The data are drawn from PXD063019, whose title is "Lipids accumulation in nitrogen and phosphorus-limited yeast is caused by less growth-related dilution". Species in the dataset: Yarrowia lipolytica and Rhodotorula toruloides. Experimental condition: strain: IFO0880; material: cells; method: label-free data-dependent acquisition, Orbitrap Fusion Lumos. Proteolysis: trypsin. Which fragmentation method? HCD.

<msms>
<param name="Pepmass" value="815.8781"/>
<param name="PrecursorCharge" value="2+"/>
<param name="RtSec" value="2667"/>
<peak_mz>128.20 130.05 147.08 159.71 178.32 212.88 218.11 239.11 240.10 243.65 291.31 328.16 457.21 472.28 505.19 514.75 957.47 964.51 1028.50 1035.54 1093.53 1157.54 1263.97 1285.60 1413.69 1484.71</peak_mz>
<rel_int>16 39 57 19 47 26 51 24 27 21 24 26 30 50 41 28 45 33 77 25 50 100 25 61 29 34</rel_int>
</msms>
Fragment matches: y_1-NH3 at 130.05, y_1 at 147.08, y_2 at 218.11, y_3-H2O at 328.16, y_4-NH3 at 457.21, b_4 at 505.19, b_9++ at 514.75, b_8 at 957.47, b_9 at 1028.50, b_10-CH4SO at 1093.53, b_10 at 1157.54, b_11 at 1285.60, b_13 at 1484.71
Match: GM[Oxidation]YHPLLEAEQQAQ 0.99
PTMs: oxidation on M2
Formula: C70H107N19O24S
Calculated mass: 1629.7457 Da
Mass error: -2.5 ppm
Share of listed intensity explained: 64%
Cleavages seen: 7 of 13
Neutral mass: 1629.742 Da
Order taken from the database: G1-H4, P5-E8